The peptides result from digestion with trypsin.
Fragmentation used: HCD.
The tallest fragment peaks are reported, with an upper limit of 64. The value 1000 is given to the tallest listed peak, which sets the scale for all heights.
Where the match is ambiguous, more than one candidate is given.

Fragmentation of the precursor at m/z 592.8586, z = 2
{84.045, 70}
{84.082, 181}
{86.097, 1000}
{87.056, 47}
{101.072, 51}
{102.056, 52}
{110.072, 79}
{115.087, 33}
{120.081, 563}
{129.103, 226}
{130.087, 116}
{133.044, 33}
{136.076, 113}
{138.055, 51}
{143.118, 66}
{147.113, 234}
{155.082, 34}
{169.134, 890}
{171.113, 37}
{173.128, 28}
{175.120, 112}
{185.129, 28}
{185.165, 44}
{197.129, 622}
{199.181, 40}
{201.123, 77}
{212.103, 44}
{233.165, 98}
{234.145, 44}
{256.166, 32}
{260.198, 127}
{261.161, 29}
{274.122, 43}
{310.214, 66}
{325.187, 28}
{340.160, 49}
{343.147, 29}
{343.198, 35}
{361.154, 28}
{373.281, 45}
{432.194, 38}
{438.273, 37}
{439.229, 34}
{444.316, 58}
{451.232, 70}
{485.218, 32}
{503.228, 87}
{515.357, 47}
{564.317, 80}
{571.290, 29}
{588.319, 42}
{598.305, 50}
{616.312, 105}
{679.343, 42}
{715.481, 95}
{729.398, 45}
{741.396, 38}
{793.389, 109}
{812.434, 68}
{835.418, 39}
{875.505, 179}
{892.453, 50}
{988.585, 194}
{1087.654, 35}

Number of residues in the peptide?
11 residues.

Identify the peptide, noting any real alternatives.
PVIC(cam)SLAAIIK
Match confidence: very high

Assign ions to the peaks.
84.082 -> immonium K-17 | 86.097 -> immonium L/I | 129.103 -> y1-18 | 130.087 -> y1-17 | 133.044 -> immonium C(cam) | 147.113 -> y1 | 169.134 -> a2 | 173.128 -> internal-SL-28 | 185.129 -> internal-LA | 197.129 -> b2 | 201.123 -> internal-SL | 256.166 -> internal-LAA | 260.198 -> y2 | 274.122 -> internal-IC(cam) | 310.214 -> b3 | 343.198 -> internal-SLAA | 361.154 -> internal-IC(cam)S | 373.281 -> y3 | 432.194 -> internal-C(cam)SLA | 444.316 -> y4 | 515.357 -> y5 | 715.481 -> y7 | 741.396 -> b7 | 812.434 -> b8 | 875.505 -> y8 | 988.585 -> y9 | 1087.654 -> y10

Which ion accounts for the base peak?
The peak at m/z 86.097 is assigned to immonium L/I, which represents the immonium ion of leucine or isoleucine.

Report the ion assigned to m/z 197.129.
Assignment for m/z 197.129: b2, i.e. the first 2 residues (PV), charge 1+.